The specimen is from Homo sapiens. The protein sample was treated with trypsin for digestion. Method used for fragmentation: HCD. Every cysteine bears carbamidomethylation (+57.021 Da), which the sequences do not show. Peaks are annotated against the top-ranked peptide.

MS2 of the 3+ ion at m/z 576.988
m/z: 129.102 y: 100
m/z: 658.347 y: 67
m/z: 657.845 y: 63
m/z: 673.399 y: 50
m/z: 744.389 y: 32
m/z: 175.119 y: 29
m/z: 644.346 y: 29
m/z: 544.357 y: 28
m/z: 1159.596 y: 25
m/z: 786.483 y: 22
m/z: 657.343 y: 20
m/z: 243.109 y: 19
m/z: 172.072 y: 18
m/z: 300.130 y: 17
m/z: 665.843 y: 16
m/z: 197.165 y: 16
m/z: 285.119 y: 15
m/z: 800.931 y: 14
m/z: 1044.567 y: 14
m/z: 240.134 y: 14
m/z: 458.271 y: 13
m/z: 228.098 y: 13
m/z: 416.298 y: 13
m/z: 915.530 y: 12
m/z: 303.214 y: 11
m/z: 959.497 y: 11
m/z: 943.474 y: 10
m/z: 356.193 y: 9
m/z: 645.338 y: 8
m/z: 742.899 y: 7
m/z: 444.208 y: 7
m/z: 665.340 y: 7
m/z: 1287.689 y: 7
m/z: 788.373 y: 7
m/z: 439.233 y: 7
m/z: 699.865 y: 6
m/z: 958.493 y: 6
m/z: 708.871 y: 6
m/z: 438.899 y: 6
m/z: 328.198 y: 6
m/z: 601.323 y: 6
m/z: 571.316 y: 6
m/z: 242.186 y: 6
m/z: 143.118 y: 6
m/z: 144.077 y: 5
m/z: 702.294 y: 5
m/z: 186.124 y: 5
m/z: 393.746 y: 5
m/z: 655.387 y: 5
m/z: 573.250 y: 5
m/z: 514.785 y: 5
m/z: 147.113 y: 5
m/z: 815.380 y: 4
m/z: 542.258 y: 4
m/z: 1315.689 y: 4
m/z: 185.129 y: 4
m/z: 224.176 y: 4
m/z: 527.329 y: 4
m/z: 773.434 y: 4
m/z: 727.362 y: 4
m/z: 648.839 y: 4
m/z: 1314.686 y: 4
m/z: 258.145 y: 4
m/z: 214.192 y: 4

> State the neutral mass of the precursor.
Subtract 1.00728 from the m/z and multiply the result by 3: 1727.942 Da.

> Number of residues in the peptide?
Number of residues: 14.

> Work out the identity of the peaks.
  175.119 y1 +R
  303.214 y2 +K
  416.298 y3 +L
  544.357 y4 +Q
  673.399 y5 +E
  786.483 y6 +I
  393.746 y6++
  915.530 y7 +E
  458.271 y7++
  1044.567 y8 +E
  1159.596 y9 +D
  1287.689 y10 +K
  644.346 y10++
  708.871 y11++ +E
  744.389 y12++ +A
  800.931 y13++ +I
  242.186 b2 +KI
  943.474 b8
  527.329 y4-NH3
  655.387 y5-H2O
  328.198 y5-H2O++
  699.865 y11-H2O++
  224.176 b2-H2O
  214.192 a2
  571.316 prec-NH3+++
  185.129 int IA
  240.134 int EK-H2O
  258.145 int EK
  444.208 int AEKD

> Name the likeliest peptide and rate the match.
* KIAEKDEEIEQLKR (confident, 99%)

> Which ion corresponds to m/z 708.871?
That peak, m/z 708.871, is y11++: the last 11 residues (EKDEEIEQLKR), charge 2+.

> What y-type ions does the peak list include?
y1, y2, y3, y4, y5, y6, y7, y8, y9, y10, y11, y12 and y13.

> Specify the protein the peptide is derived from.
Myosin-3 (MYH3, P11055), residues 1576 to 1589.

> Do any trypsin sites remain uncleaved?
3 missed: after K1, K5 and K13.